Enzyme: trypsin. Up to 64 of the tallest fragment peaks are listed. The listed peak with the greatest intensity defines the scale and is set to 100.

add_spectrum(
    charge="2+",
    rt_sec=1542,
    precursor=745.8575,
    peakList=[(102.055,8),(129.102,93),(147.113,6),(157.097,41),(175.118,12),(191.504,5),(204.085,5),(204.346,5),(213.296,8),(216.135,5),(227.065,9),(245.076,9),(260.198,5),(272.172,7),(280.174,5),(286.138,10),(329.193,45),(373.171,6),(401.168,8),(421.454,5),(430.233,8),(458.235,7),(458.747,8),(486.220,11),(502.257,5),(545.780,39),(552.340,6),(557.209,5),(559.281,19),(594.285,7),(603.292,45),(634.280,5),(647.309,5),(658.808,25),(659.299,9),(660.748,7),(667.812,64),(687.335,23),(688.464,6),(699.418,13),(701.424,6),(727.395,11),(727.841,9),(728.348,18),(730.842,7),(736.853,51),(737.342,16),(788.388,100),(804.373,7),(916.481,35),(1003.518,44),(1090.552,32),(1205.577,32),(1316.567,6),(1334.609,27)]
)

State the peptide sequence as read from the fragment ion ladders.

Charge 2+ and m/z 745.8575 put the neutral mass of the precursor at 1489.700 Da.

For the y series, read from the C-terminus and start from water plus a proton (19.018):
y1 175.118: +156.100 = R
y2 272.172: +97.054 = P
y3 329.193: +57.021 = G
y4 458.235: +129.042 = E
y5 559.281: +101.046 = T
y6 687.335: +128.054 = Q
y7 788.388: +101.053 = T
y8 916.481: +128.093 = K
y9 1003.518: +87.037 = S
y10 1090.552: +87.034 = S
y11 1205.577: +115.025 = D
y12 1334.609: +129.032 = E
MH+ exceeds the last y ion by 156.10, corresponding to tentatively R, or G + V, order unknown

b fragments, read from the N-terminus, starting with one proton (1.007):
b ion 157.097: +156.090 = tentatively R, or G + V, order unknown
b ion 286.138: +129.041 = E
b ion 401.168: +115.030 = D
b ion 804.373: +403.205 = residues not identified by this step

Putting the steps together: [156.090 Da]EDSSKTQTEGPR. This is not a full sequence.

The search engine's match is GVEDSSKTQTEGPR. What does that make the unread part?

156.090: GV, 156.090 by calculation
Its calculated mass is 1489.701 Da, and the precursor gives 1489.700.

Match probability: 0.99
Fragment annotation: 788.388 y7 | 129.102 a2 | 667.812 y12²⁺ | 736.853 parent-H2O²⁺ | 329.193 y3 | 603.292 y11²⁺ | 1003.518 y9 | 157.097 b2 | 545.780 y10²⁺ | 916.481 y8 | 1205.577 y11 | 1090.552 y10 | 1334.609 y12 | 658.808 b13²⁺ | 687.335 y6 | 559.281 y5 | 737.342 parent-NH3²⁺ | 175.118 y1 | 286.138 b3 | 245.076 int ED | 659.299 y12-NH3²⁺ | 227.065 int ED-H2O | 458.747 y8²⁺ | 102.055 imm. E | 401.168 b4 | 594.285 y11-H2O²⁺ | 804.373 b8 | 458.235 y4 | 272.172 y2 | 373.171 a4 | 502.257 y9²⁺ | 216.135 int SK